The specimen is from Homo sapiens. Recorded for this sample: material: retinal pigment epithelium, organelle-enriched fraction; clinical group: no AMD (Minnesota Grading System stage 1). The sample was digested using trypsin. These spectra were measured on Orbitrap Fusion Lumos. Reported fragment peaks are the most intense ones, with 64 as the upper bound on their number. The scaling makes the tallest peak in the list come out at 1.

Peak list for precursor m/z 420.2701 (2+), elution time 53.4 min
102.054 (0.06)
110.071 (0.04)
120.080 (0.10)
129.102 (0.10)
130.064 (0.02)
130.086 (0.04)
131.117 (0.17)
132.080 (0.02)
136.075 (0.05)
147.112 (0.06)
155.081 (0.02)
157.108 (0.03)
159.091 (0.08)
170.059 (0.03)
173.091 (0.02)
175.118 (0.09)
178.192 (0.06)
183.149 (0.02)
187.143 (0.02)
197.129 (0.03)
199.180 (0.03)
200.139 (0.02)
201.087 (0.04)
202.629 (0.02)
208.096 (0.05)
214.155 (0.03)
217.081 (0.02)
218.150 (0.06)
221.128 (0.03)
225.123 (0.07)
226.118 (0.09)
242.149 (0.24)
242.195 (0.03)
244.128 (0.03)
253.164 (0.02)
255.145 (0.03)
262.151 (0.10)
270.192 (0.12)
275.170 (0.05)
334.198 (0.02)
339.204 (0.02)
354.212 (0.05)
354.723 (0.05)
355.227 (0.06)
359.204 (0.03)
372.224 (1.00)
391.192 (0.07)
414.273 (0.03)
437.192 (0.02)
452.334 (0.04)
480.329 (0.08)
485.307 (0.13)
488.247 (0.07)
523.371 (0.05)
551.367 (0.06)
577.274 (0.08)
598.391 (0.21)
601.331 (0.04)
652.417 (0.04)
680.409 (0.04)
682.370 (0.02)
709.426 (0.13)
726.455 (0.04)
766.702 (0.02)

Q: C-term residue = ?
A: Lysine, written K.

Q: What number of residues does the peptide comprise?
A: 8 amino acid residues.

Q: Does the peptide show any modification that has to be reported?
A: No, none to report.

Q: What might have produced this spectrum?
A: LQIIPGAK (99%)

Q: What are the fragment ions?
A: 372.224 = y4; 242.149 = b2; 598.391 = y6; 709.426 = y7-NH3; 485.307 = y5; 129.102 = y1-H2O; 226.118 = int(PGA); 225.123 = b2-NH3; 147.112 = y1; 218.150 = y2; 275.170 = y3; 354.212 = y4-H2O; 726.455 = y7; 130.086 = y1-NH3; 214.155 = a2; 339.204 = int(IPGA); 155.081 = int(PG); 200.139 = y2-H2O